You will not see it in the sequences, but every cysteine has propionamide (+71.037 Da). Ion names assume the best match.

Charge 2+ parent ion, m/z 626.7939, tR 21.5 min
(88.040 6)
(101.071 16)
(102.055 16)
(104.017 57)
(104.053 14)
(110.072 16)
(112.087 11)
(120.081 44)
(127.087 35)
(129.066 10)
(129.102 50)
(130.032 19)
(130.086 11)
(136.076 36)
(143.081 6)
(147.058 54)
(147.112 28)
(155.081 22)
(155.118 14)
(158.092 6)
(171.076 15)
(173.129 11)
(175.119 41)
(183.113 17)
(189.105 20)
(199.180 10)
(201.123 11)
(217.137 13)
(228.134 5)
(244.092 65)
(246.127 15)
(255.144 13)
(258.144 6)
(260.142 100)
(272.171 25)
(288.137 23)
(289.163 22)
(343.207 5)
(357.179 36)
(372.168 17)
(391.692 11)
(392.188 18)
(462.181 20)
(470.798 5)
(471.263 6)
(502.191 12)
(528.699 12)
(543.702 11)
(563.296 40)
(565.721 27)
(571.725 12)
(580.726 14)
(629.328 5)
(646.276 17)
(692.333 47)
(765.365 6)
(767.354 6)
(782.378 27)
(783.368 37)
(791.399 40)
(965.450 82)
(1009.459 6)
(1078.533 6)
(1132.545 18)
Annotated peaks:
175.119  y1
272.171  y2
343.207  y3
563.296  y5
692.333  y6
791.399  y7
965.450  y8
1078.533  y9
288.137  b2
462.181  b3
158.092  y1-NH3
255.144  y2-NH3
147.058  a1
260.142  a2
102.055  immonium E
112.087  immonium R-NH3
136.076  immonium Y
Candidates, best first:
1. CLCVEGYAPR | high, 99%
Mods: only the fixed ones
Molecular formula: C53H85N15O16S2
Mass error: -0.6 ppm
Share of listed intensity explained: 39%
Bond coverage: 8 of 9
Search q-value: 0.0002
Protein: Prolow-density lipoprotein receptor-related protein 1 (LRP1, Q07954)
Protein's organism: Homo sapiens
Measured neutral mass: 1251.573 Da
Order not shown by the fragments: G6-Y7

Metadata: Sample origin: Homo sapiens. Sample details: material: brain tissue, Brodmann area 39; extract: sarkosyl-insoluble fraction; clinical group: progressive supranuclear palsy. Digestion of the proteins employed trypsin. The instrument was Q Exactive HF, and the fragmentation method was HCD.